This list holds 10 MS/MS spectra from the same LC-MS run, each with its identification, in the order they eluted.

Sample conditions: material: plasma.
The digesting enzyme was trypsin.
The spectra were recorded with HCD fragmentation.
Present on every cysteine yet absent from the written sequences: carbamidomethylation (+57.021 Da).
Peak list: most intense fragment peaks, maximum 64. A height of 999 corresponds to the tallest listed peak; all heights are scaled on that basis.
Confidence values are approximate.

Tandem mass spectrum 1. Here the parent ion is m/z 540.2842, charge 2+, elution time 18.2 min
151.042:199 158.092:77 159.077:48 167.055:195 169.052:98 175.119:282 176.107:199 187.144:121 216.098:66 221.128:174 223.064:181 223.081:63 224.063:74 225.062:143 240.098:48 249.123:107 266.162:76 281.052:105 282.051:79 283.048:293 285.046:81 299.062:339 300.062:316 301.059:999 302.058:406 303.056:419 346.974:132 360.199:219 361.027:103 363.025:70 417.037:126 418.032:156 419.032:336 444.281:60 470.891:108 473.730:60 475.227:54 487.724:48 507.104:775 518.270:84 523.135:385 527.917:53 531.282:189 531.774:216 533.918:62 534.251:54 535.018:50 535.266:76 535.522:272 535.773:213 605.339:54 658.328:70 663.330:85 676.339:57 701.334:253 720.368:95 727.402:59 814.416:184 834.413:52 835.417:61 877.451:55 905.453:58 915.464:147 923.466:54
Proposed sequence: FTISRDNAR, high, 98%
Modifications: none | Chemical formula: C45H74N16O15 | Error: +1.8 ppm
Peak labels: 158.092 [y1-NH3+], 175.119 [y1+], 221.128 [a2+], 249.123 [b2+], 360.199 [y3+], 475.227 [y4+], 531.282 [precursor-H2O++], 531.774 [precursor-NH3++], 605.339 [b5+], 701.334 [y6-NH3+], 720.368 [b6+], 814.416 [y7-NH3+], 834.413 [b7+], 877.451 [a8+], 905.453 [b8+], 915.464 [y8-NH3+]

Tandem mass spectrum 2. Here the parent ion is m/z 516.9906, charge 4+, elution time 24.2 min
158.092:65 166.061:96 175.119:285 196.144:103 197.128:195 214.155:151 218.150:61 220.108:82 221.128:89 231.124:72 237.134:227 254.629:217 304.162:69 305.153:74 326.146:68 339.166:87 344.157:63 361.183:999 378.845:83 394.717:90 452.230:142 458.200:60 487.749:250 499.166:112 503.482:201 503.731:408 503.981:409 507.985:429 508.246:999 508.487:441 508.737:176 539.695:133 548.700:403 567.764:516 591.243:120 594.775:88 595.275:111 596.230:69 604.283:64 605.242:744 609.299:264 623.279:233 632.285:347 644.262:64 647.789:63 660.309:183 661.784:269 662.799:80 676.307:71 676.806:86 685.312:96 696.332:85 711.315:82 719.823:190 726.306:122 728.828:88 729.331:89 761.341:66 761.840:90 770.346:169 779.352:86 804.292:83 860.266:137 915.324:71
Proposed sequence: QLNYKHYDGSYSTFGER, fairly high, 90%
Modifications: none | Chemical formula: C92H129N25O30 | Error: -0.2 ppm
Peak labels: 158.092 [y1-NH3+], 175.119 [y1+], 214.155 [a2+], 254.629 [y4++], 304.162 [y2+], 305.153 [y5++], 339.166 [b3-NH3+], 344.157 [y3-NH3+], 361.183 [y3+], 508.246 [y4+], 594.775 [b10-H2O++], 595.275 [b10-H2O++ isotope], 609.299 [y5+], 676.307 [b11-H2O++], 676.806 [b11-NH3++], 685.312 [b11++], 696.332 [y6+], 719.823 [b12-H2O++], 728.828 [b12++], 729.331 [b12++ isotope], 770.346 [b13-H2O++], 779.352 [b13++]

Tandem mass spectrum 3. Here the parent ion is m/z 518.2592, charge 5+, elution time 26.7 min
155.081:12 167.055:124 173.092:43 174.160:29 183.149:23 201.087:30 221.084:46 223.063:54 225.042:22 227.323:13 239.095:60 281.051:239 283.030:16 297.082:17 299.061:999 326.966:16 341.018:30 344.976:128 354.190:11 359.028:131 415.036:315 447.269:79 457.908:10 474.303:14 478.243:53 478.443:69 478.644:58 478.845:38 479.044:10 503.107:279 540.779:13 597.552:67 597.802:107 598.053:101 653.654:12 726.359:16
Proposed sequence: AEPLAFTFSHDYKGSTSHHLVSR, fairly high, 90%
Modifications: none | Chemical formula: C116H171N33O35 | Error: -0.7 ppm
Peak labels: 173.092 [a2+], 201.087 [b2+], 457.908 [y12+++], 474.303 [y4+], 478.243 [y21^5], 478.443 [y21^5 isotope], 478.644 [y21^5 2nd isotope], 478.845 [y21^5 3rd isotope], 540.779 [y10++], 653.654 [y17+++], 726.359 [y19+++]

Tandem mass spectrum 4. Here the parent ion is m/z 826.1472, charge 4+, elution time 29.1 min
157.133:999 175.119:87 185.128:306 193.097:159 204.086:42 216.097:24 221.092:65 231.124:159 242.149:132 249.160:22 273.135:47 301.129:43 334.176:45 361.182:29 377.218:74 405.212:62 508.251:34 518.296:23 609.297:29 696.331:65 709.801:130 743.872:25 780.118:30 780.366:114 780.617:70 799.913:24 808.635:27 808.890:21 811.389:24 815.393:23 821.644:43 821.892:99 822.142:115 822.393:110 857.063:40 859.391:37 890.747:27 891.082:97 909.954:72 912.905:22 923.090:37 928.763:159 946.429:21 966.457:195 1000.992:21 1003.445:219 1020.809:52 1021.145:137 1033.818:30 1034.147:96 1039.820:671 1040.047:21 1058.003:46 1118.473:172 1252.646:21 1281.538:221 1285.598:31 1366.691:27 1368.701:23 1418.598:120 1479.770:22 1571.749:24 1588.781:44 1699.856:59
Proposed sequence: AIGYLNTGYQRQLNYKHYDGSYSTFGER, high, 99%
Modifications: none | Chemical formula: C148H213N41O46 | Error: +0.3 ppm
Peak labels: 157.133 [a2+], 175.119 [y1+], 185.128 [b2+], 193.097 [int GY-CO], 216.097 [int NT], 221.092 [int GY], 242.149 [b3+], 273.135 [int HY-CO], 301.129 [int HY], 334.176 [int IGY], 361.182 [y3+], 377.218 [a4+], 405.212 [b4+], 508.251 [y4+], 518.296 [b5+], 609.297 [y5+], 696.331 [y6+], 709.801 [y12++], 780.118 [y26++++], 821.644 [precursor-H2O++++], 821.892 [precursor-NH3++++], 822.142 [precursor-NH3++++ isotope], 822.393 [precursor-NH3++++ 2nd isotope], 857.063 [y21+++], 859.391 [y7+], 890.747 [y22+++], 928.763 [y23+++], 946.429 [y8+], 966.457 [y24+++], 1003.445 [y9+], 1020.809 [y25+++], 1021.145 [y25+++ isotope], 1039.820 [y26+++], 1118.473 [y10+], 1281.538 [y11+], 1418.598 [y12+]

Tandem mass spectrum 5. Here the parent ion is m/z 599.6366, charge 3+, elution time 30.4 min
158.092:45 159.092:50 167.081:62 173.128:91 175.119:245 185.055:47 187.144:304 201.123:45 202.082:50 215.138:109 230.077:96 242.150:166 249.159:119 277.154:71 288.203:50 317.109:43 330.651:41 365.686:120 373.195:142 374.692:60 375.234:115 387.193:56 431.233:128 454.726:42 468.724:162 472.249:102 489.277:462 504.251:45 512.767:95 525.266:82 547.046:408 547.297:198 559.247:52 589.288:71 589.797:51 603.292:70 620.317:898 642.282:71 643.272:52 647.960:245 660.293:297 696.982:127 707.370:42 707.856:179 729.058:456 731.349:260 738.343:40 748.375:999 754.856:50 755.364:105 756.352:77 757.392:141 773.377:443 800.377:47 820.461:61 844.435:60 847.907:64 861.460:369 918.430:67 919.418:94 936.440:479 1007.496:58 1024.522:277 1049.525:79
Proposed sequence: DNSKNTLYLQMNSLR, high, 99%
Modifications: none | Chemical formula: C75H125N23O26S | Error: -0.4 ppm
Peak labels: 158.092 [y1-NH3+], 173.128 [int SL-CO], 175.119 [y1+], 187.144 [int TL-CO], 201.123 [int SL], 202.082 [a2+], 215.138 [int TL], 230.077 [b2+], 242.150 [int LQ], 249.159 [int LY-CO], 277.154 [int LY], 288.203 [y2+], 317.109 [b3+], 330.651 [b6++], 365.686 [y6-H2O++], 374.692 [y6++], 375.234 [y3+], 387.193 [b7++], 431.233 [y7++], 468.724 [b8++], 472.249 [y4-NH3+], 489.277 [y4+], 504.251 [y8-NH3++], 512.767 [y8++], 525.266 [b9++], 559.247 [b5+], 603.292 [y5-NH3+], 620.317 [y5+], 642.282 [b6-H2O+], 643.272 [b6-NH3+], 660.293 [b6+], 731.349 [y6-NH3+], 748.375 [y6+], 756.352 [b7-NH3+], 773.377 [b7+], 844.435 [y7-NH3+], 861.460 [y7+], 918.430 [b8-H2O+], 919.418 [b8-NH3+], 936.440 [b8+], 1007.496 [y8-NH3+], 1024.522 [y8+], 1049.525 [b9+]

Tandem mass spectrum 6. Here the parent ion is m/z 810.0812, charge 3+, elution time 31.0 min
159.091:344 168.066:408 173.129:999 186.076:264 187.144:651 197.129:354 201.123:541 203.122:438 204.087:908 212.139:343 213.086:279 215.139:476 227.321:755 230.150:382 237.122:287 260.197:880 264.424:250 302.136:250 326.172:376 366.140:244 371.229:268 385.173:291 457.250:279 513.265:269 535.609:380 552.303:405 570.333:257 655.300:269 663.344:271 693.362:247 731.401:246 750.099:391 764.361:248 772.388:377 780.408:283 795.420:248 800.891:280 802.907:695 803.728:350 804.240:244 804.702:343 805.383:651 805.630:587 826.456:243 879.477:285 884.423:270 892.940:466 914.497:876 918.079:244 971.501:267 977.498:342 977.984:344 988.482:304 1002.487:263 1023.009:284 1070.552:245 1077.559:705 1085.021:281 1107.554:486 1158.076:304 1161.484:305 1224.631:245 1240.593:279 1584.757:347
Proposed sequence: ITEATKTVGSDTFYSFKYEIK, high, 99%
Modifications: none | Chemical formula: C112H170N24O36 | Error: +0.3 ppm
Peak labels: 187.144 [a2+], 197.129 [b2-H2O+], 215.139 [b2+], 260.197 [y2+], 302.136 [int TEA], 326.172 [b3-H2O+], 371.229 [y3-H2O+], 552.303 [y4+], 663.344 [y10++], 772.388 [y20+++], 884.423 [y15-NH3++], 892.940 [y15++], 914.497 [y7+], 971.501 [b10-NH3+], 1077.559 [y8+], 1085.021 [b19++], 1107.554 [y19++], 1158.076 [y20++], 1224.631 [y9+], 1584.757 [y13+]

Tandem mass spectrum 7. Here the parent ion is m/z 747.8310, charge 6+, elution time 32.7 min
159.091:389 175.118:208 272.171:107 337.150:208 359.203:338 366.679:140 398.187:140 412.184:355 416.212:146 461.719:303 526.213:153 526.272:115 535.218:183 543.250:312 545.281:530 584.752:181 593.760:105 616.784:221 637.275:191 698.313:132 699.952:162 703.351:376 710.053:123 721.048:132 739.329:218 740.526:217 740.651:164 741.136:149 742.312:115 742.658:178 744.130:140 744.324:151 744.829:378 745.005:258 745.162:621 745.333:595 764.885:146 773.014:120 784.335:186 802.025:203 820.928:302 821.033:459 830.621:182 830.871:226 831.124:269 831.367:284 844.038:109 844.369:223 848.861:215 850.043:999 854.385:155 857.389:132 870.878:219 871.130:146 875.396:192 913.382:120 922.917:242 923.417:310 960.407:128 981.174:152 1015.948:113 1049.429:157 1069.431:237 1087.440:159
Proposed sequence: SRPANHCVYFYGDEISFSCHETSRFSAICQGDGTWSPR, fairly high, 90%
Modifications: only the fixed ones | Chemical formula: C193H277N57O62S3 | Error: -0.3 ppm
Peak labels: 159.091 [immonium W], 175.118 [y1+], 272.171 [y2+], 359.203 [y3+], 412.184 [b7++], 461.719 [b8++], 526.272 [b5+], 543.250 [b9++], 545.281 [y4+], 616.784 [b10++], 698.313 [b11++], 703.351 [y6+], 744.829 [precursor-H2O^6], 784.335 [b13++], 848.861 [b14++], 857.389 [y8-H2O+], 875.396 [y8+]

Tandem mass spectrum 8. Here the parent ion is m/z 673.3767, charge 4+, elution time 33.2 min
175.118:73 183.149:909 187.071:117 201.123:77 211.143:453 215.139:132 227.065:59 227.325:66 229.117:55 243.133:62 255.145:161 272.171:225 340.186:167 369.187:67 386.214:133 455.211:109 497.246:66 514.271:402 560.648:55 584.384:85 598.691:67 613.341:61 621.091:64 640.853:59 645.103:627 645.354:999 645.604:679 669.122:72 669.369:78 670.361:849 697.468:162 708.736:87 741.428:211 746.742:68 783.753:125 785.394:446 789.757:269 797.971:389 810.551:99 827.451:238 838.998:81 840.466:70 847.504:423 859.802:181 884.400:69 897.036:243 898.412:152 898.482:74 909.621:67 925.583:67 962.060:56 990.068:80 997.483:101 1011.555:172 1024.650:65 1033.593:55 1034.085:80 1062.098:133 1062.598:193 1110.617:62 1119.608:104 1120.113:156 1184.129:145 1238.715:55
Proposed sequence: IPIEDGSGEVVLSRKVLLDGVQNPR, high, 99%
Modifications: none | Chemical formula: C117H200N34O38 | Error: +0.5 ppm
Peak labels: 175.118 [y1+], 183.149 [a2+], 187.071 [int GE], 201.123 [int LS], 211.143 [b2+], 215.139 [int IE-CO], 229.117 [int EV], 243.133 [int IE], 255.145 [y2-NH3+], 272.171 [y2+], 340.186 [int PIE], 369.187 [y3-NH3+], 386.214 [y3+], 455.211 [int PIED], 497.246 [y4-NH3+], 514.271 [y4+], 560.648 [b16+++], 613.341 [y5+], 645.103 [y24++++], 645.354 [y24++++ isotope], 645.604 [y24++++ 2nd isotope], 669.122 [precursor-NH3++++], 669.369 [precursor-NH3++++ isotope], 670.361 [y6+], 741.428 [y13++], 746.742 [y21+++], 785.394 [y7+], 789.757 [y22+++], 797.971 [y14++], 827.451 [y23+++], 838.998 [y15-NH3++], 840.466 [b16++], 847.504 [y15++], 859.802 [y24+++], 897.036 [y16++], 898.412 [b9+], 990.068 [y18++], 997.483 [b10+], 1011.555 [y9+], 1033.593 [y19++], 1062.098 [y20++], 1062.598 [y20++ isotope], 1110.617 [y10+], 1119.608 [y21++], 1120.113 [y21++ isotope], 1184.129 [y22++], 1238.715 [y11+]

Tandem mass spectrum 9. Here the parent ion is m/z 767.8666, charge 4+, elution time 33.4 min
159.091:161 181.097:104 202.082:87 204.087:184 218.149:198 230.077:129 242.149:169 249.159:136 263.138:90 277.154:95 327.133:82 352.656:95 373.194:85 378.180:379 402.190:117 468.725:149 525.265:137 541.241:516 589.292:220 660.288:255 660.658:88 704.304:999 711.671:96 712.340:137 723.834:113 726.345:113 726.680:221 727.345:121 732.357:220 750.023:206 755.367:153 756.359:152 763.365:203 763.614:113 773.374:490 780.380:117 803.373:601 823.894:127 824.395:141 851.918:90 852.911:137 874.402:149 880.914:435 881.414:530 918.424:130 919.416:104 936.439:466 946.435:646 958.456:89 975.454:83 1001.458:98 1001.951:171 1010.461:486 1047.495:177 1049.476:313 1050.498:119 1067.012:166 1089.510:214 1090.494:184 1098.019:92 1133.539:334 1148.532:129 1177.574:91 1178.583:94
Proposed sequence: DNSKNTLYLQMNSLRAEDTAVYYCAK, high, 99%
Modifications: only the fixed ones | Chemical formula: C131H206N36O45S2 | Error: -0.2 ppm
Peak labels: 202.082 [a2+], 218.149 [y2+], 230.077 [b2+], 242.149 [int LQ], 249.159 [int LY-CO], 263.138 [int VY], 277.154 [int LY], 327.133 [int YY], 352.656 [y5++], 378.180 [y3+], 402.190 [y6++], 468.725 [b8++], 525.265 [b9++], 541.241 [y4+], 589.292 [b10++], 660.288 [b6+], 704.304 [y5+], 711.671 [y18+++], 723.834 [y12++], 732.357 [b19+++], 763.365 [precursor-H2O++++], 763.614 [precursor-NH3++++], 773.374 [b7+], 780.380 [y13++], 803.373 [y6+], 823.894 [y14++], 824.395 [y14++ isotope], 874.402 [y7+], 880.914 [y15++], 881.414 [y15++ isotope], 918.424 [b8-H2O+], 919.416 [b8-NH3+], 936.439 [b8+], 946.435 [y16++], 975.454 [y8+], 1001.458 [y17-H2O++], 1001.951 [y17-NH3++], 1010.461 [y17++], 1047.495 [b18++], 1067.012 [y18++], 1089.510 [b19-NH3++], 1090.494 [y9+], 1098.019 [b19++], 1133.539 [b20++], 1148.532 [y19++], 1177.574 [b10+], 1178.583 [b10+ isotope]

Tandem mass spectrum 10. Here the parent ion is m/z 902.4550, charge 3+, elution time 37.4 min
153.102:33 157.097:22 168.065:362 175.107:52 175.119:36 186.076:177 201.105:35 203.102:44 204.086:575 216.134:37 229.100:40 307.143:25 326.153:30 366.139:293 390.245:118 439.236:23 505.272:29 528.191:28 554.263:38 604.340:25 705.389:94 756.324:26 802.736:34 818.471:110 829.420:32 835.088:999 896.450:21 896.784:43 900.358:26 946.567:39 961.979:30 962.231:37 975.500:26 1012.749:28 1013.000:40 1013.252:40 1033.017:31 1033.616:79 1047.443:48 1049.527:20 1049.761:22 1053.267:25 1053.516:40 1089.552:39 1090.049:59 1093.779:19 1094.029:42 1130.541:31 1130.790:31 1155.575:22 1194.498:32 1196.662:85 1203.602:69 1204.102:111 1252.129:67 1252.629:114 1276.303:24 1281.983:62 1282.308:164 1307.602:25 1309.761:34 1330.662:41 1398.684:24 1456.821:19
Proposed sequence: TTPPMLDSDGSFFLYSKLTVDKSR, high, 99%
Modifications: none | Chemical formula: C121H189N29O39S | Error: +0.5 ppm
Peak labels: 175.107 [a2+], 175.119 [y1+], 203.102 [b2+], 326.153 [int PPM], 390.245 [y3+], 439.236 [int PPML], 505.272 [y4+], 554.263 [int PPMLD], 604.340 [y5+], 705.389 [y6+], 802.736 [y21+++], 818.471 [y7+], 835.088 [y22+++], 896.450 [precursor-H2O+++], 896.784 [precursor-NH3+++], 946.567 [y8+], 975.500 [y17++], 1033.017 [y18++], 1089.552 [y19++], 1090.049 [y19++ isotope], 1196.662 [y10+], 1203.602 [y21++], 1204.102 [y21++ isotope], 1252.129 [y22++], 1252.629 [y22++ isotope], 1456.821 [y12+]